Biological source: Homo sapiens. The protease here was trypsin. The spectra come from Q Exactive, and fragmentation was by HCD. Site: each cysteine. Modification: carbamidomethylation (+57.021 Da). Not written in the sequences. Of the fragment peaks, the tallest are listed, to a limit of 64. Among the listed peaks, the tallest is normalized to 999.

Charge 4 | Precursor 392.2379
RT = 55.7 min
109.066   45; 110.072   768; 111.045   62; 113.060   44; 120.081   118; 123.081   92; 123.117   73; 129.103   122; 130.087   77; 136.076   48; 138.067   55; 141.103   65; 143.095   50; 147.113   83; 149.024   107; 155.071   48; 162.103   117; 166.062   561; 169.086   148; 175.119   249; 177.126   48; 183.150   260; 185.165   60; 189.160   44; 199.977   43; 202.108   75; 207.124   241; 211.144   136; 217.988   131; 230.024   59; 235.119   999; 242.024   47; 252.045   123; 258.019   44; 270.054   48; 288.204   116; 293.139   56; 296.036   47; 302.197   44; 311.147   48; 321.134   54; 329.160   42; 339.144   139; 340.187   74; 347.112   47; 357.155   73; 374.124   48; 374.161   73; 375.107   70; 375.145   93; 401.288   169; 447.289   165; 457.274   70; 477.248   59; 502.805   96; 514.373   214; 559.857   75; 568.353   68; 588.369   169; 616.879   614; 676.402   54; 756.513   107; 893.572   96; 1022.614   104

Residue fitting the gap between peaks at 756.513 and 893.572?
The residue matching the gap of 137.059 is histidine (H), residue mass 137.059.

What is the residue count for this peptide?
12 residues in total.

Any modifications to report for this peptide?
Yes: a diglycine remnant of ubiquitin on K8.

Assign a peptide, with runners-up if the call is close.
VPHPLEHK(gg)IIIR (confidence 99%)

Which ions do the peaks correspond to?
  175.12 y1
  288.20 y2
  401.29 y3
  514.37 y4
  756.51 y5
  893.57 y6
  447.29 y6(2+)
  1022.61 y7
  568.35 y8(2+)
  616.88 y9(2+)
  457.27 y10(3+)
  502.81 y7-H2O(2+)
  676.40 y10-H2O(2+)
  340.19 int PLE
  477.25 int HPLE
  110.07 Imm-H

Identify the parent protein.
DNA-directed RNA polymerase II subunit RPB11-b2 (POLR2J3, Q9H1A7), residues 62 to 73; it is shared, with other genes numbering 2.

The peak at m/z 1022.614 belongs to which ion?
Peak m/z 1022.614 -> y7: the last 7 residues (EHKIIIR), charge 1+.

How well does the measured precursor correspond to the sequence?
The expected m/z is 392.2373, making the error +1.5 ppm.